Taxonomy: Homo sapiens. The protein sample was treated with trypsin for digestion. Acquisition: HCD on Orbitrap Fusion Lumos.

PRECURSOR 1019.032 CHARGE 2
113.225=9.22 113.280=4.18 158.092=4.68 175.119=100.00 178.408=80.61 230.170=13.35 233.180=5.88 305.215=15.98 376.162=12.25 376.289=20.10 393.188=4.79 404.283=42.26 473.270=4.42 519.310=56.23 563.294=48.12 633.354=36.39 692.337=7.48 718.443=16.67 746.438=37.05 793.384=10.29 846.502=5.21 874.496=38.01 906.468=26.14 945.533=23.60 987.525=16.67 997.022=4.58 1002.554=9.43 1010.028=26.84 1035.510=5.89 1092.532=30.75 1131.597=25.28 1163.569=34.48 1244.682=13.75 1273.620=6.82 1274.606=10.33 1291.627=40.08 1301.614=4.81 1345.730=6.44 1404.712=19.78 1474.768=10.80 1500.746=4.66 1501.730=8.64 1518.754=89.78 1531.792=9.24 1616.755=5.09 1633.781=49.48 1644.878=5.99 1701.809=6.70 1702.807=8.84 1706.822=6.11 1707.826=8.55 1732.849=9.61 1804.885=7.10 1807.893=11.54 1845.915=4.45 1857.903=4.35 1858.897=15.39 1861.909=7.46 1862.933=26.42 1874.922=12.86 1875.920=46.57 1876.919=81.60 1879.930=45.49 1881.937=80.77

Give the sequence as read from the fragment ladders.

The precursor m/z of 1019.032 at charge 2+ translates to a neutral mass of 2036.049 Da.

The y ladder begins at 19.018 (water plus a proton) and is read from the C-terminus:
y1 175.119: +156.101 = R
y? 393.188: +218.069 = a gap consistent with A + M(+15.99), or M + S
y? 563.294: +170.106 = a gap consistent with A + V, or G + L/I
y? 692.337: +129.043 = E
y? 793.384: +101.047 = T
y? 906.468: +113.084 = L/I
y? 1035.510: +129.042 = E
y? 1092.532: +57.022 = G
y? 1163.569: +71.037 = A
y? 1291.627: +128.058 = Q
y? 1404.712: +113.085 = L/I
y? 1518.754: +114.042 = N
y? 1633.781: +115.027 = D
Last y -> MH+ (whole peptide): 403.28 = V with the terminal +304.21

b ions: N-terminus first, starting mass one proton (1.007):
b1 404.283: +403.276 = V with the terminal +304.21
b2 519.310: +115.027 = D
b3 633.354: +114.044 = N
b4 746.438: +113.084 = L/I
b5 874.496: +128.058 = Q
b6 945.533: +71.037 = A
b7 1002.554: +57.021 = G
b8 1131.597: +129.043 = E
b9 1244.682: +113.085 = L/I
b10 1345.730: +101.048 = T
b11 1474.768: +129.038 = E
b12 1531.792: +57.024 = G
b13 1644.878: +113.086 = L/I
b? 1862.933: +218.055 = a gap consistent with A + M(+15.99), or M + S
From the final b ion to the whole peptide (MH+ minus water): 156.11 = R

What the steps support is (tmtpro)-VDNLQAGELTEGL(218.055 Da)R; they leave the rest open. Each L may be isoleucine.

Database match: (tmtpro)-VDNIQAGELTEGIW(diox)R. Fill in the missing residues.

218.055: W(diox), 218.069 by calculation
Whole peptide: calculated 2036.050 Da, measured 2036.049.

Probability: 90%
Peak assignments: 175.119 [y1], 1518.754 [y13], 519.310 [b2], 1633.781 [y14], 563.294 [y4], 404.283 [b1], 1291.627 [y11], 874.496 [b5], 746.438 [b4], 633.354 [b3], 1163.569 [y10], 1092.532 [y9], 1010.028 [precursor-H2O(2+)], 1862.933 [b14], 906.468 [y7], 1131.597 [b8], 945.533 [b6], 376.289 [a1], 1404.712 [y12], 718.443 [a4], 305.215 [whole tag], 1244.682 [b9], 376.162 [y2-NH3], 1474.768 [b11], 1274.606 [y11-NH3], 793.384 [y6], 1002.554 [b7], 1531.792 [b12], 1501.730 [y13-NH3], 692.337 [y5], 1273.620 [y11-H2O], 1345.730 [b10], 1644.878 [b13], 1035.510 [y8], 846.502 [a5], 1616.755 [y14-NH3], 393.188 [y2], 158.092 [y1-NH3], 1500.746 [y13-H2O], 1845.915 [b14-NH3]